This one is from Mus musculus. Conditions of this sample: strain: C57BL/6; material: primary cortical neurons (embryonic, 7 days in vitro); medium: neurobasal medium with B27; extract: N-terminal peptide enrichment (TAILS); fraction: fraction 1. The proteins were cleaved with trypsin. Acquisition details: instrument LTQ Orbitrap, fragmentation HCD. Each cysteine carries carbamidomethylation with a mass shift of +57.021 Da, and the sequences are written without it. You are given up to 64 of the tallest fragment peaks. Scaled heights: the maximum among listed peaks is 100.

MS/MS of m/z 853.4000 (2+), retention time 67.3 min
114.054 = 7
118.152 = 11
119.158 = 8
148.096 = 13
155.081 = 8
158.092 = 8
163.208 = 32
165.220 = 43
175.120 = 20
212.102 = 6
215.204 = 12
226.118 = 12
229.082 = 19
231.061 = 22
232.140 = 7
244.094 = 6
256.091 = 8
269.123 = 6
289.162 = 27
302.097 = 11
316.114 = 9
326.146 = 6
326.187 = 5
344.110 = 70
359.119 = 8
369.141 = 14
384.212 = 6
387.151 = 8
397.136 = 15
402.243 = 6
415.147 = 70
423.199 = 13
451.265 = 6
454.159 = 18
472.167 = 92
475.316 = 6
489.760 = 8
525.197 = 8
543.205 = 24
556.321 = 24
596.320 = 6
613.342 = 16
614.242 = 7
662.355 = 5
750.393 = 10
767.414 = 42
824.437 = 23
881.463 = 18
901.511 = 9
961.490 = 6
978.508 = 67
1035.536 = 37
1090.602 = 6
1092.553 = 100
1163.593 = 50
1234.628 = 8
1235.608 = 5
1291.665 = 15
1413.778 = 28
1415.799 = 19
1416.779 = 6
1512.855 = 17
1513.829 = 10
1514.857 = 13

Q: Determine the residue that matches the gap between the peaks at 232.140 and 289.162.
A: The step is 57.022; glycine (G) has residue mass 57.021 and matches it.

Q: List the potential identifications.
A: [Acetyl]-ADDAGAAGGPGGPGGPGLGGR [99%]

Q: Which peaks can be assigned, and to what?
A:
114.054	b1+
155.081	internal-GP
158.092	y1-NH3+
175.120	y1+
212.102	internal-GGP
229.082	b2+
231.061	internal-DD
232.140	y2+
244.094	internal-DAG
269.123	internal-GGPG
289.162	y3+
302.097	internal-DDA
316.114	a3+
344.110	b3+
359.119	internal-DDAG
387.151	a4+
397.136	b4-H2O+
402.243	y4+
415.147	b4+
423.199	internal-PGGPGG
454.159	b5-H2O+
472.167	b5+
489.760	y12++
525.197	b6-H2O+
543.205	b6+
556.321	y6+
596.320	y7-NH3+
613.342	y7+
614.242	b7+
750.393	y9-NH3+
767.414	y9+
824.437	y10+
881.463	y11+
961.490	y12-NH3+
978.508	y12+
1035.536	y13+
1092.553	y14+
1163.593	y15+
1234.628	y16+
1291.665	y17+

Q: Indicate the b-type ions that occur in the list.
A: b1, b2, b3, b4, b5, b6 and b7.

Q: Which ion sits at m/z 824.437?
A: The peak at m/z 824.437 belongs to y10+, i.e. the last 10 residues (GPGGPGLGGR), charge 1+.

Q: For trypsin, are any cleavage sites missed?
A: None were missed.

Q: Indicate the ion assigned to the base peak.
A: The peak at m/z 1092.553 comes from y14+, that is, the last 14 residues (GGPGGPGGPGLGGR), charge 1+.